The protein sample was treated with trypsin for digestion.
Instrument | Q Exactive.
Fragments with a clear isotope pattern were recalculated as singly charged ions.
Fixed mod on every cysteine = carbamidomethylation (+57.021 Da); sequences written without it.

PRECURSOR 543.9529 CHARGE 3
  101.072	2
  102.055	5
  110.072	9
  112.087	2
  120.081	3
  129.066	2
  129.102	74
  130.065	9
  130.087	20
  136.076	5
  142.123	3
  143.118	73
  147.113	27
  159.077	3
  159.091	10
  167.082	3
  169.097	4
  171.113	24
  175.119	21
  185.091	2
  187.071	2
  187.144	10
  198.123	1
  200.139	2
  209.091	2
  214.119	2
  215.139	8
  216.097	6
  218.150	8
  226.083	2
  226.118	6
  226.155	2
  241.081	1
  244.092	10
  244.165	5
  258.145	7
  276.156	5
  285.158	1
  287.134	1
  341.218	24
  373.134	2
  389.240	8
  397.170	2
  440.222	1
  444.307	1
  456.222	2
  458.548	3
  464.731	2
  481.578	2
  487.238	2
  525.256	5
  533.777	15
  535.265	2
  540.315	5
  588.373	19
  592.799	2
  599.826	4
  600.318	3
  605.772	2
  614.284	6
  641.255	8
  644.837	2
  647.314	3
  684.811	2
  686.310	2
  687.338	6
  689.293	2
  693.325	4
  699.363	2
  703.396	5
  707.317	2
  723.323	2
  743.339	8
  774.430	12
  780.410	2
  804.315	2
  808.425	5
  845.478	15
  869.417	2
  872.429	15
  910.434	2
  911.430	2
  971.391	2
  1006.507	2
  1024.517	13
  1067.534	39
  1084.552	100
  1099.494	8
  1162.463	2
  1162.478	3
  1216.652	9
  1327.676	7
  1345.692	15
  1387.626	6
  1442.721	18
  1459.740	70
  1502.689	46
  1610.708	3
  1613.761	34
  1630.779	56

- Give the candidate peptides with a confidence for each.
  AVNEENKAADAKLEK (very strong)

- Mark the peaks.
  102.06 -> imm(E), 129.10 -> y1-H2O, 130.09 -> y1-NH3, 143.12 -> a2, 147.11 -> y1, 171.11 -> b2, 258.15 -> y2-H2O, 276.16 -> y2, 285.16 -> b3, 373.13 -> int. NEE, 389.24 -> y3, 397.17 -> b4-NH3, 588.37 -> y5, 599.83 -> y11-H2O²⁺, 600.32 -> y11-NH3²⁺, 703.40 -> y6, 774.43 -> y7, 845.48 -> y8, 910.43 -> b9-NH3, 911.43 -> b9-NH3+i, 1216.65 -> y11, 1327.68 -> y12-H2O, 1345.69 -> y12, 1442.72 -> y13-NH3, 1459.74 -> y13

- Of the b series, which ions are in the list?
  b2 and b3.

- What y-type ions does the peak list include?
  y1, y2, y3, y5, y6, y7, y8, y11, y12 and y13.

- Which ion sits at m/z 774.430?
  That peak, m/z 774.430, is y7: the last 7 residues (ADAKLEK), charge 1+.

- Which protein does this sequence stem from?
  Ubiquitin-like 1-activating enzyme E1A (Tb09.211.3610, Q38DE8), residues 409 to 423.